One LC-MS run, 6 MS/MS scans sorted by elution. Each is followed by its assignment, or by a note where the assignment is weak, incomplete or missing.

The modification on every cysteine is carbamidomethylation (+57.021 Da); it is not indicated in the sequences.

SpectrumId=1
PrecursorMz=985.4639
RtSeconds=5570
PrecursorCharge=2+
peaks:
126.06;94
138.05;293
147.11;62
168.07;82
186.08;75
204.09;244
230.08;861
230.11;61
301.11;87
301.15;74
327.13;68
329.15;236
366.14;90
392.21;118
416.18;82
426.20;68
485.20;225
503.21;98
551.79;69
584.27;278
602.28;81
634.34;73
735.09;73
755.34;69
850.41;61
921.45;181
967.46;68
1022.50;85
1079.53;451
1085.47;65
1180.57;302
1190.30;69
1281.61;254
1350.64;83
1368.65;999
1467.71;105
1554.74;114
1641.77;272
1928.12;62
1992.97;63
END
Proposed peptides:
1. N(+0.98)NVSSVSTTGTATDLESSAK - 75%
2. NN(+0.98)VSSVSTTGTATDLESSAK - 25%
Protein: Histone-lysine N-methyltransferase 2A (KMT2A, Q03164); Residues: 2222-2241; Organism: Homo sapiens
Ions assigned (first sequence): y1 147.11 | b2 230.08 | internal-GTA 230.11 | a3 301.15 | b3 329.15 | y4 392.21 | b4 416.18 | b5-H2O 485.20 | b5 503.21 | b6-H2O 584.27 | b6 602.28 | y6 634.34 | y8 850.41 | y9 921.45 | y10 1022.50 | y11 1079.53 | y12 1180.57 | y13 1281.61 | y14-H2O 1350.64 | y14 1368.65 | y15 1467.71 | y16 1554.74 | y17 1641.77

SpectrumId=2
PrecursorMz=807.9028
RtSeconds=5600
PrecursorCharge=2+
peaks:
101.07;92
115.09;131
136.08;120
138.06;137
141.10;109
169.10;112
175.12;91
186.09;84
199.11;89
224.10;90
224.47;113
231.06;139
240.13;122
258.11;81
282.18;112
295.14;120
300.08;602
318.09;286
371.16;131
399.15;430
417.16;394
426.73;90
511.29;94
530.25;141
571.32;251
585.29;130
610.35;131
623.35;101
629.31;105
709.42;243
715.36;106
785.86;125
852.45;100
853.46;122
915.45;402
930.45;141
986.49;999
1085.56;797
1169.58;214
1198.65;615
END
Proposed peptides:
1. N(+0.98)DSVIVADQTPTPTR - 99%
Bonds covered: 8 of 14; Protein: Cyclic AMP-dependent transcription factor ATF-2 (ATF2, P15336); Residues: 60-74; Organism: Homo sapiens
Ions assigned: immonium Q 101.07 | y1 175.12 | internal-TP 199.11 | b2 231.06 | b3-H2O 300.08 | b3 318.09 | b4-H2O 399.15 | b4 417.16 | b5 530.25 | y5 571.32 | b6 629.31 | y8 915.45 | y9 986.49 | y10 1085.56 | y11 1198.65

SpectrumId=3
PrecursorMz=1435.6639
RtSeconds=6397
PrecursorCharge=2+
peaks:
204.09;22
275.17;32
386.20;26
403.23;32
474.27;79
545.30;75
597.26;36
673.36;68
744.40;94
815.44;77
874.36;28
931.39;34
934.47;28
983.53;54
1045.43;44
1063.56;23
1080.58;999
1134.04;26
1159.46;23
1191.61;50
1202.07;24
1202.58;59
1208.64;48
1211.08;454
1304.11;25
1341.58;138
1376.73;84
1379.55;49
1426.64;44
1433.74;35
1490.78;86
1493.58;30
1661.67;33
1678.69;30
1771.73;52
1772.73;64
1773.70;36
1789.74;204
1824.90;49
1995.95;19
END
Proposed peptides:
1. DFGEPGPSSGNGGGYGGPAQPPAAAQAAQQK via the M+1 peak - 90%
Bonds covered: 20 of 30; Protein: Fos-related antigen 1 (FOSL1, P15407); Residues: 4-34; Organism: Homo sapiens
Ions assigned: y2 275.17 | y3-NH3 386.20 | y3 403.23 | y4 474.27 | y5 545.30 | y6 673.36 | y7 744.40 | y8 815.44 | b9 874.36 | b10 931.39 | y10 983.53 | b11 1045.43 | y11-NH3 1063.56 | y11 1080.58 | y25++ 1134.04 | b13 1159.46 | y12-NH3 1191.61 | y27-H2O++ 1202.07 | y27-NH3++ 1202.58 | y12 1208.64 | y27++ 1211.08 | y29++ 1304.11 | y14 1376.73 | b15 1379.55 | p-NH3++ 1426.64 | y15 1433.74 | y16 1490.78 | b17 1493.58 | b19 1661.67 | b20-H2O 1771.73 | b20-NH3 1772.73 | b20 1789.74 | y20 1824.90 | y22 1995.95

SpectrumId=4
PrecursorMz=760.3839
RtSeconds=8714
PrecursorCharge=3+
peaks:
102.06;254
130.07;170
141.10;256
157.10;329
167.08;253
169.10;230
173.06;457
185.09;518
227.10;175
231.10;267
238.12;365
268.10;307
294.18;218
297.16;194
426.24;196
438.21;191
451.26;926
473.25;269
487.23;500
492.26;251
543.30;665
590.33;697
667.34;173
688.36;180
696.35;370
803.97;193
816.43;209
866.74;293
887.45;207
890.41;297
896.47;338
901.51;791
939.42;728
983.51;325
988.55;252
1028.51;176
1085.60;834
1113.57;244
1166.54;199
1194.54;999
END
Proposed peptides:
1. (+43.01)-EASRPPEEPSAPSPTLPAQFK - 90%
Bonds covered: 8 of 20; Protein: Negative elongation factor A (NELFA, Q9H3P2); Residues: 351-371; Organism: Homo sapiens
Ions assigned: immonium E 102.06 | internal-AP-CO 141.10 | internal-PS-CO 157.10 | internal-PS-H2O 167.08 | internal-AP 169.10 | b1 173.06 | internal-PS 185.09 | internal-PE 227.10 | y2 294.18 | internal-PAQ 297.16 | y8++ 451.26 | b4 487.23 | y10++ 543.30 | y5 590.33 | y8 901.51 | b8 939.42 | y9 988.55 | y10 1085.60 | a11 1166.54 | b11 1194.54

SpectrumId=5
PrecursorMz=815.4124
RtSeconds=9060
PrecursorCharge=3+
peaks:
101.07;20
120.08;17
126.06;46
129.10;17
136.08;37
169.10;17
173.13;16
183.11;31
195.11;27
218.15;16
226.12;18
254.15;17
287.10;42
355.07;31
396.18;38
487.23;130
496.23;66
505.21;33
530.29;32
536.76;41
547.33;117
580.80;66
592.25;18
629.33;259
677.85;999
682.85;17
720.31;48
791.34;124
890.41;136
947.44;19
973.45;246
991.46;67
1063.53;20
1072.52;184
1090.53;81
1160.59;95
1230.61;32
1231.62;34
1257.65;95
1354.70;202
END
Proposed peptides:
1. (-17.03)-QQHQSQAVTVPPPGLESFPSQAK - 99%
Bonds covered: 12 of 22; Protein: Ubiquitin-associated protein 2 (UBAP2, Q5T6F2); Residues: 442-464; Organism: Homo sapiens
Ions assigned: immonium Q 101.07 | immonium F 120.08 | y1-H2O 129.10 | internal-PP 195.11 | y2 218.15 | b7++ 396.18 | b9-H2O++ 487.23 | b9++ 496.23 | b4 505.21 | y5 530.29 | b10-H2O++ 536.76 | y11++ 580.80 | b5 592.25 | y12++ 629.33 | y13++ 677.85 | b6 720.31 | b7 791.34 | b8 890.41 | b9-H2O 973.45 | b9 991.46 | y10 1063.53 | b10-H2O 1072.52 | b10 1090.53 | y11 1160.59 | y12 1257.65 | y13 1354.70

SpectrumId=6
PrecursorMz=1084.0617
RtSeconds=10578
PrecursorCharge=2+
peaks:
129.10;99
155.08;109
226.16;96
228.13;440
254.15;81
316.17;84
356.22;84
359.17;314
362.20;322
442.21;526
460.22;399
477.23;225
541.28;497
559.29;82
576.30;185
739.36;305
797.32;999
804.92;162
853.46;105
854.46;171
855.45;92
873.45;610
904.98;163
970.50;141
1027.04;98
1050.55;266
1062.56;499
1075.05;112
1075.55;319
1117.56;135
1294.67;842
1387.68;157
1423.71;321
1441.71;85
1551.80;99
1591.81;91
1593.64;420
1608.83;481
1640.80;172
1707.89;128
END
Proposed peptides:
1. (+43.01)-ALMTVGKEPFPTIYVDSQK - 99%
Bonds covered: 14 of 18; Protein: Asparagine--tRNA ligase, cytoplasmic (NARS1, O43776); Residues: 32-50; Organism: Homo sapiens
Ions assigned: y1-H2O 129.10 | b2 228.13 | b3 359.17 | y3 362.20 | b4-H2O 442.21 | b4 460.22 | y4 477.23 | b5-H2O 541.28 | b5 559.29 | y5 576.30 | y6 739.36 | y14++ 804.92 | y15++ 854.46 | b8-H2O 855.45 | b8 873.45 | y16++ 904.98 | b9 970.50 | y18++ 1027.04 | y9 1050.55 | p-H2O++ 1075.05 | p-NH3++ 1075.55 | b10 1117.56 | y11 1294.67 | y12 1423.71 | y13 1551.80 | b14 1591.81 | y14 1608.83 | y15 1707.89

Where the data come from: The analysed material came from Homo sapiens. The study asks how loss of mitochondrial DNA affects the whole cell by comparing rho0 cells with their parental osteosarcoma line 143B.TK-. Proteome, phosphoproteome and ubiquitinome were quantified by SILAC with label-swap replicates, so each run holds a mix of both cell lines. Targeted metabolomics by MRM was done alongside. Recorded for this sample: material: cells; strain: 143B.TK- and its rho0 derivative (mixed); method: SILAC labelling, Q Exactive; silac mix: rho0 cells versus parental 143B.TK- cells. Proteolysis: trypsin. Note that fragmentation was by HCD.